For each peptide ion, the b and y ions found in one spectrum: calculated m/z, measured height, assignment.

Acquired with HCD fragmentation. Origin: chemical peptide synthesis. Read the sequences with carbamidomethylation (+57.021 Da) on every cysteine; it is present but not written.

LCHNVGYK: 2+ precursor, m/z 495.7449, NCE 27
-----
147.113 (16) <y1>
274.122 (34) <b2>
310.176 (6) <y2>
341.160 (1) <b6++>
359.188 (36) <y6++>
367.198 (12) <y3>
411.181 (9) <b3>
422.692 (1) <b7++>
439.203 (89) <y7++>
466.266 (8) <y4>
525.224 (6) <b4>
580.309 (20) <y5>
624.292 (8) <b5>
681.314 (7) <b6>
717.368 (100) <y6>
844.377 (11) <b7>
877.398 (19) <y7>
-----

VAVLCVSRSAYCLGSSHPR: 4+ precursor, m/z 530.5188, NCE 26
-----
171.113 (65) <b2>
175.119 (2) <y1>
205.119 (1) <y3++>
270.181 (20) <b3>
272.172 (13) <y2>
292.151 (4) <y5++>
320.662 (11) <y6++>
377.204 (6) <y7++>
383.265 (2) <b4>
409.231 (5) <y3>
457.219 (8) <y8++>
493.237 (1) <y13+++>
496.263 (11) <y4>
522.287 (5) <b10++>
526.260 (11) <y14+++>
538.751 (5) <y9++>
574.269 (2) <y10++>
579.603 (55) <y15+++>
583.295 (14) <y5>
617.298 (84) <y16+++>
640.316 (64) <y6>
650.321 (100) <y17+++>
674.000 (56) <y18+++>
683.834 (2) <b12++>
739.352 (18) <y13++>
753.400 (19) <y7>
788.886 (27) <y14++>
868.901 (58) <y15++>
913.431 (9) <y8>
925.443 (19) <y16++>
1043.567 (2) <b10>
1076.494 (2) <y9>
-----

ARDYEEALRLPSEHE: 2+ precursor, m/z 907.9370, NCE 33
-----
148.060 (4) <y1>
228.146 (14) <b2>
285.119 (39) <y2>
343.172 (36) <b3>
414.162 (5) <y3>
418.183 (4) <b7++>
501.194 (5) <y4>
506.236 (4) <b4>
552.775 (17) <b9++>
598.247 (42) <y5>
635.278 (23) <b5>
701.360 (7) <b12++>
711.331 (17) <y6>
736.854 (6) <y12++>
764.321 (18) <b6>
765.881 (81) <b13++>
834.410 (100) <b14++>
835.358 (8) <b7>
867.432 (11) <y7>
872.418 (4) <y14++>
948.442 (7) <b8>
980.516 (6) <y8>
1051.553 (24) <y9>
1180.596 (18) <y10>
1309.638 (6) <y11>
1472.702 (23) <y12>
1587.729 (10) <y13>
-----

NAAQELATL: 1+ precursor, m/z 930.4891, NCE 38
-----
132.102 (2) <y1>
186.087 (100) <b2>
233.150 (9) <y2>
257.124 (82) <b3>
304.187 (1) <y3>
385.183 (22) <b4>
514.226 (30) <b5>
627.310 (5) <b6>
698.347 (1) <b7>
-----

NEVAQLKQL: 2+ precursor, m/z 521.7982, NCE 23
-----
132.102 (11) <y1>
244.093 (100) <b2>
260.160 (22) <y2>
315.203 (1) <y5++>
343.161 (64) <b3>
350.721 (2) <y6++>
388.255 (25) <y3>
392.222 (2) <b7++>
400.255 (4) <y7++>
414.198 (15) <b4>
456.251 (24) <b8++>
464.777 (3) <y8++>
501.340 (19) <y4>
542.257 (11) <b5>
629.398 (23) <y5>
655.341 (25) <b6>
700.435 (89) <y6>
783.436 (17) <b7>
799.504 (70) <y7>
911.495 (16) <b8>
928.546 (2) <y8>
-----

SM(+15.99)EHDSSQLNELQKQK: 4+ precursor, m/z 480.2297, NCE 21
-----
147.113 (5) <y1>
235.075 (14) <b2>
251.092 (11) <b4++>
266.166 (2) <y4++>
275.171 (4) <y2>
308.605 (24) <b5++>
322.708 (12) <y5++>
334.198 (3) <y8+++>
352.121 (19) <b6++>
364.117 (4) <b3>
376.884 (6) <y9+++>
387.229 (5) <y6++>
395.637 (11) <b7++>
403.266 (5) <y3>
405.895 (9) <y10+++>
434.905 (3) <y11+++>
444.251 (34) <y7++>
459.667 (18) <b8++>
473.248 (5) <y12+++>
500.793 (95) <y8++>
501.176 (6) <b4>
516.209 (6) <b9++>
518.934 (10) <y13+++>
531.325 (18) <y4>
548.583 (2) <b14+++>
561.948 (100) <y14+++>
564.822 (48) <y9++>
573.230 (10) <b10++>
591.269 (2) <b15+++>
608.338 (46) <y10++>
610.960 (63) <y15+++>
616.203 (3) <b5>
637.751 (20) <b11++>
644.409 (9) <y5>
651.854 (33) <y11++>
703.235 (6) <b6>
709.368 (17) <y12++>
758.323 (1) <b13++>
773.452 (6) <y6>
790.267 (7) <b7>
822.370 (2) <b14++>
887.495 (4) <y7>
918.326 (10) <b8>
1031.410 (2) <b9>
-----

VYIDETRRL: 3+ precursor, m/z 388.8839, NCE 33
-----
132.102 (1) <y1>
222.656 (1) <y3++>
263.139 (4) <b2>
273.180 (22) <y4++>
288.203 (5) <y2>
337.701 (51) <y5++>
395.214 (90) <y6++>
444.304 (1) <y3>
451.756 (89) <y7++>
533.288 (100) <y8++>
545.352 (2) <y4>
674.394 (2) <y5>
789.421 (5) <y6>
902.505 (1) <y7>
-----

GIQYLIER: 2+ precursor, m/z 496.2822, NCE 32
-----
171.113 (26) <b2>
175.119 (26) <y1>
265.668 (3) <y4++>
299.171 (20) <b3>
304.162 (27) <y2>
411.229 (1) <y6++>
417.246 (43) <y3>
462.235 (3) <b4>
530.330 (55) <y4>
575.319 (1) <b5>
693.393 (100) <y5>
821.452 (75) <y6>
-----

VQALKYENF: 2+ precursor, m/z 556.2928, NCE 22
-----
166.086 (9) <y1>
228.134 (59) <b2>
280.129 (8) <y2>
299.171 (16) <b3>
409.172 (1) <y3>
412.255 (5) <b4>
416.732 (1) <b7++>
442.729 (1) <y7++>
473.753 (8) <b8++>
506.759 (12) <y8++>
540.350 (1) <b5>
572.235 (3) <y4>
700.330 (9) <y5>
703.414 (2) <b6>
813.414 (17) <y6>
832.456 (10) <b7>
884.451 (100) <y7>
946.499 (11) <b8>
1012.510 (3) <y8>
-----

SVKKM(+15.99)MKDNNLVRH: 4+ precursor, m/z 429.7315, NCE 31
-----
156.077 (25) <y1>
187.108 (11) <b2>
206.127 (3) <y3++>
262.669 (10) <y4++>
312.178 (26) <y2>
315.203 (1) <b3>
319.690 (2) <y5++>
360.184 (1) <b9+++>
361.190 (1) <b6++>
376.712 (4) <y6++>
398.199 (4) <b10+++>
411.246 (100) <y3>
425.238 (5) <b7++>
434.225 (3) <y7++>
435.893 (1) <b11+++>
443.298 (2) <b4>
467.908 (6) <y11+++>
482.751 (3) <b8++>
498.273 (6) <y8++>
510.606 (35) <y12+++>
520.950 (5) <b13+++>
524.330 (18) <y4>
539.773 (10) <b9++>
543.629 (4) <y13+++>
563.793 (3) <y9++>
596.794 (28) <b10++>
637.311 (4) <y10++>
653.336 (3) <b11++>
701.358 (5) <y11++>
702.871 (1) <b12++>
721.374 (1) <b6>
752.416 (1) <y6>
867.443 (2) <y7>
-----

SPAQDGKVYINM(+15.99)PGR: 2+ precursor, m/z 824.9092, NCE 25
-----
175.119 (17) <y1>
185.092 (24) <b2>
329.193 (45) <y3>
384.188 (38) <b4>
499.215 (50) <b5>
556.236 (16) <b6>
575.805 (20) <y10++>
590.271 (32) <y5>
633.319 (17) <y11++>
684.331 (55) <b7>
697.348 (49) <y12++>
732.867 (89) <y13++>
781.393 (44) <y14++>
783.400 (74) <b8>
866.419 (100) <y7>
946.463 (31) <b9>
965.487 (78) <y8>
1059.547 (16) <b10>
1150.604 (56) <y10>
1265.631 (45) <y11>
1320.625 (16) <b12>
1464.726 (21) <y13>
-----

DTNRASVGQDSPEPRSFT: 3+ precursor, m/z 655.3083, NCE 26
-----
120.066 (11) <y1>
217.082 (4) <b2>
267.134 (2) <y2>
304.164 (5) <y5++>
323.151 (2) <b6++>
331.125 (2) <b3>
368.685 (1) <y6++>
372.685 (2) <b7++>
401.196 (6) <b8++>
417.211 (78) <y7++>
460.727 (18) <y8++>
465.225 (11) <b9++>
487.226 (10) <b4>
510.267 (1) <y4>
518.241 (1) <y9++>
522.739 (24) <b10++>
558.263 (14) <b5>
566.255 (34) <b11++>
582.270 (3) <y10++>
607.320 (53) <y5>
610.781 (3) <y11++>
614.781 (2) <b12++>
645.295 (21) <b6>
660.315 (2) <y12++>
679.303 (3) <b13++>
736.362 (9) <y6>
744.363 (47) <b7>
801.385 (17) <b8>
805.880 (2) <b15++>
833.415 (100) <y7>
849.396 (6) <b16++>
874.422 (3) <y16++>
920.447 (19) <y8>
922.930 (13) <b17++>
929.444 (14) <b9>
1035.474 (16) <y9>
1044.470 (14) <b10>
1131.503 (21) <b11>
1220.554 (2) <y11>
-----